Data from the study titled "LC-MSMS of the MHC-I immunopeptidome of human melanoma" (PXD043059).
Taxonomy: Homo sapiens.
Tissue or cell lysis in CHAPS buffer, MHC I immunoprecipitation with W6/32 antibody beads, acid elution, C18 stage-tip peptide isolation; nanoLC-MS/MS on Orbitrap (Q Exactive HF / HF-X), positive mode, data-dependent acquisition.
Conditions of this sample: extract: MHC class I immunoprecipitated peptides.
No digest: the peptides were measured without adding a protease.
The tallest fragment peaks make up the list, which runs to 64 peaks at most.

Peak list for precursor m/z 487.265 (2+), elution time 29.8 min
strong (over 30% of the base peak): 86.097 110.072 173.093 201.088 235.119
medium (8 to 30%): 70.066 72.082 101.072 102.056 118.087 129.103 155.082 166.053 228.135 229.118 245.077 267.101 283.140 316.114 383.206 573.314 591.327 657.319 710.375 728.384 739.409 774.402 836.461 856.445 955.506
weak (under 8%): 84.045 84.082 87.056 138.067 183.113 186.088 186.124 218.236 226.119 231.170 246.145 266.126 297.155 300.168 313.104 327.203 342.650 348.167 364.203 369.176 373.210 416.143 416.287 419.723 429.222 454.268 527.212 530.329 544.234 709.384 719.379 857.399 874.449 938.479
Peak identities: 118.087: y1 +V | 246.145: y2 +Q | 383.206: y3 +H | 739.409: y7 | 836.461: y8 +P | 235.119: b2 +HP | 591.327: b6 | 728.384: b7 +H | 856.445: b8 +Q | 228.135: y2-H2O | 229.118: y2-NH3 | 573.314: b6-H2O | 710.375: b7-H2O | 419.723: b8-H2O++ | 266.126: internal HQ | 454.268: internal PSGIV | 70.066: immonium P | 72.082: immonium V | 84.045: immonium Q-NH3 | 86.097: immonium L/I | 101.072: immonium Q | 110.072: immonium H
Possible identities:
* HPSGIVHQV [confident, 99%]
Monoisotopic mass: 972.5141 Da
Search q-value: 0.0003
Protein match: Homeodomain-interacting protein kinase 3 (HIPK3, Q9H422)
Residues: 1156-1164
Taxon: Homo sapiens
Measured neutral mass: 972.515 Da